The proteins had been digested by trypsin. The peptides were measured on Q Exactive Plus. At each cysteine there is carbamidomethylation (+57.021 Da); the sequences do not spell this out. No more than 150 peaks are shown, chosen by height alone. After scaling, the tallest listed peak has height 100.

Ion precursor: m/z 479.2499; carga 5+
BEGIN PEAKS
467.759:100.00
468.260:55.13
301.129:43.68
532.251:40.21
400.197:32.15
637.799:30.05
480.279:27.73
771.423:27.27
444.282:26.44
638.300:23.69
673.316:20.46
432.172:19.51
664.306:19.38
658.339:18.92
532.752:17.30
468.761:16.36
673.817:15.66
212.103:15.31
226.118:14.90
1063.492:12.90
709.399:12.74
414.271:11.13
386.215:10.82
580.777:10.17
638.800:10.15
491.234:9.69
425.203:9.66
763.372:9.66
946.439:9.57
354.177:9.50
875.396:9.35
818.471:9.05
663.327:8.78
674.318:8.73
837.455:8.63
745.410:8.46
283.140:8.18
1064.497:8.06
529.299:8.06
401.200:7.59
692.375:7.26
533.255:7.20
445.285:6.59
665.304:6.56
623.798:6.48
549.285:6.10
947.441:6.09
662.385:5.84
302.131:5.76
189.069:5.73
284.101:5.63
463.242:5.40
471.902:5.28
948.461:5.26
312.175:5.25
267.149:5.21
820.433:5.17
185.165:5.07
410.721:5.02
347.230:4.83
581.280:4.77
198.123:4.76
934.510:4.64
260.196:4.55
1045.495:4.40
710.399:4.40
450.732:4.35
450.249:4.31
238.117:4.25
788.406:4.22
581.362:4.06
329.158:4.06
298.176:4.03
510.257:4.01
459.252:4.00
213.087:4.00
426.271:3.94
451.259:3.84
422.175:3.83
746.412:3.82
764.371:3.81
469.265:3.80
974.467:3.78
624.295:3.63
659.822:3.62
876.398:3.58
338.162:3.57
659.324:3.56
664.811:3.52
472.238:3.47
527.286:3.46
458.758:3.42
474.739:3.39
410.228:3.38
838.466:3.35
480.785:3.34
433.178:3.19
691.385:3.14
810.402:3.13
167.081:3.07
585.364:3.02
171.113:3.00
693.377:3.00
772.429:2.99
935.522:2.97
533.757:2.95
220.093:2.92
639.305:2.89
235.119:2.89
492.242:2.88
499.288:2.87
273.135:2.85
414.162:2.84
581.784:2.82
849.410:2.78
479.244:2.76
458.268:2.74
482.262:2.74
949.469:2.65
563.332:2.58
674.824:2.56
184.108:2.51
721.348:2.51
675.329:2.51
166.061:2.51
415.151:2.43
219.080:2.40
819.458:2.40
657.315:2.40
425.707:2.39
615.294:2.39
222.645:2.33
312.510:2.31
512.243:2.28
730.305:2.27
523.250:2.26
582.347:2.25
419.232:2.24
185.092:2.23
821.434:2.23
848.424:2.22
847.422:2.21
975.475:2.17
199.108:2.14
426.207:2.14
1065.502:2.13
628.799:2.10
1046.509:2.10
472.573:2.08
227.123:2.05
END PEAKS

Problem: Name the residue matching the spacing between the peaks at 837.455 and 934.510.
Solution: Gap: 97.055 | Match: proline (P) | Residue mass: 97.053

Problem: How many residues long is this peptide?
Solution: Residue count: 21.

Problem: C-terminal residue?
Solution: It is lysine (K).

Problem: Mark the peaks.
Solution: 260.196: y2 +LK; 347.230: y3 +S; 444.282: y4 +P; 222.645: y4++; 709.399: y6 +QH; 837.455: y7 +Q; 419.232: y7++; 934.510: y8 +P; 467.759: y8++; 312.175: y8+++; 482.262: y13+++; 301.129: b2 +YH; 400.197: b3 +V; 721.348: b6 +PSH; 425.203: b7++ +Q; 948.461: b8 +V; 474.739: b8++; 1063.492: b9 +D; 532.251: b9++; 580.777: b10++ +P; 637.799: b11++ +N; 673.316: b12++ +A; 426.271: y4-H2O; 563.332: y5-H2O; 691.385: y6-H2O; 692.375: y6-NH3; 820.433: y7-NH3; 410.228: y7-H2O++; 410.721: y7-NH3++; 458.758: y8-H2O++; 1045.495: b9-H2O; 523.250: b9-H2O++; 628.799: b11-H2O++; 664.306: b12-H2O++; 273.135: a2; 167.081: int PS-H2O; 184.108: int PN-CO; 185.092: int PS; 198.123: int PQ-CO; 212.103: int PN; 213.087: int DP; 226.118: int PQ; 235.119: int HP; 283.140: int PNA; 298.176: int PSL; 354.177: int PQQ; 491.234: int PQQH; 227.123: int PQ iso1; 302.131: b2 iso1; 312.510: y8+++ iso1; 401.200: b3 iso1; 425.707: b7++ iso1; 426.207: b7++ iso2; 445.285: y4 iso1; 468.260: y8++ iso1; 468.761: y8++ iso2; 469.265: y8++ iso3; 532.752: b9++ iso1; 533.255: b9++ iso2; 533.757: b9++ iso3; 581.280: b10++ iso1; 581.784: b10++ iso2; 638.300: b11++ iso1; 638.800: b11++ iso2; 639.305: b11++ iso3; 664.811: b12-H2O++ iso1; 673.817: b12++ iso1; 674.318: b12++ iso2; 674.824: b12++ iso3; 693.377: y6-NH3 iso1; 710.399: y6 iso1; 821.434: y7-NH3 iso1; 838.466: y7 iso1; 935.522: y8 iso1; 949.469: b8 iso1; 1064.497: b9 iso1; 1065.502: b9 iso2

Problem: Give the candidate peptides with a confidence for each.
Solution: YHVPSHQVDPNAIPQQHPSLK
Estimated confidence: 0.99

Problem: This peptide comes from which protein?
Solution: EF-hand domain-containing protein (NEZAVI_LOCUS2724, A0A9P0EBB8), residues 503 to 523.

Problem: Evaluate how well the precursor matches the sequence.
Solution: Theory gives m/z 479.2490; the error is then +2.0 ppm.